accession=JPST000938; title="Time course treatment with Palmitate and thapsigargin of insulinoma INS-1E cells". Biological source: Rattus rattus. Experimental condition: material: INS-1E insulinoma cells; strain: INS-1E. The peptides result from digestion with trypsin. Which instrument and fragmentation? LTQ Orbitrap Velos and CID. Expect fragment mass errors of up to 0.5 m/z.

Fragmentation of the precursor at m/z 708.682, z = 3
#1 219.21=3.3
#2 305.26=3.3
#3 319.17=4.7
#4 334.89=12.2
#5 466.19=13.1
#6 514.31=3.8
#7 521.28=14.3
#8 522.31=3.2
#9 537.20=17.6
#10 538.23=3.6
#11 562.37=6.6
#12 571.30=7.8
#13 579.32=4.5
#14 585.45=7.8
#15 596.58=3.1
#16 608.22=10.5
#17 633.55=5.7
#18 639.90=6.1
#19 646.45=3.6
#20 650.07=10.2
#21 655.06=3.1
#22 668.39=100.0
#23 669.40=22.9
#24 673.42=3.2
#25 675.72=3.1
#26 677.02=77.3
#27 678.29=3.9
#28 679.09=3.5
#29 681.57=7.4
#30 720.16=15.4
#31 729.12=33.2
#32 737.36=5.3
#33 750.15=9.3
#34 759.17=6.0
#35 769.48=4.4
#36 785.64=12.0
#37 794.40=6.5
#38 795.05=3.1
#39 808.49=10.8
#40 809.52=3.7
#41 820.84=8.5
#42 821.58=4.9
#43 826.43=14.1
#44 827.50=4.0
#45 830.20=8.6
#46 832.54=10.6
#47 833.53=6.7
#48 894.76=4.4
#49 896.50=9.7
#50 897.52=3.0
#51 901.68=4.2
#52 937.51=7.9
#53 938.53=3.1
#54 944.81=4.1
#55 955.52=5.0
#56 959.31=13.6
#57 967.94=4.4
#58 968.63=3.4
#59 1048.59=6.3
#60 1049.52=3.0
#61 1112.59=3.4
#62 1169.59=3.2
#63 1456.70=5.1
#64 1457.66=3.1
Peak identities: 514.31 = y5 | 571.30 = y6 | 668.39 = y7 | 334.89 = y7(2+) | 769.48 = y8 | 826.43 = y9 | 955.52 = y10 | 794.40 = y13(2+) | 830.20 = y14(2+) | 967.94 = y16(2+) | 319.17 = b2 | 466.19 = b3 | 537.20 = b4 | 608.22 = b5 | 737.36 = b6 | 1169.59 = b7 | 585.45 = b7(2+) | 650.07 = b8(2+) | 678.29 = b9(2+) | 1456.70 = b10 | 729.12 = b10(2+) | 808.49 = y9-H2O | 937.51 = y10-H2O | 750.15 = y12-H2O(2+) | 785.64 = y13-H2O(2+) | 959.31 = y16-H2O(2+) or y16-NH3(2+) | 538.23 = b4 isotope | 669.40 = y7 isotope | 809.52 = y9-H2O isotope | 827.50 = y9 isotope | 938.53 = y10-H2O isotope | 1457.66 = b10 isotope
Plausible peptides:
1. (ac)-M(ox)EFAAEK(itraq8)EGTPGGGPQR	0.99
Formula: C83[13C]7H142N25[15N]O31S
Backbone bonds with an ion: 12 of 16
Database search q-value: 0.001
From protein: Box C/D snoRNA protein 1 (Znhit6, F7F2A4)
Observed mass: 2123.024 Da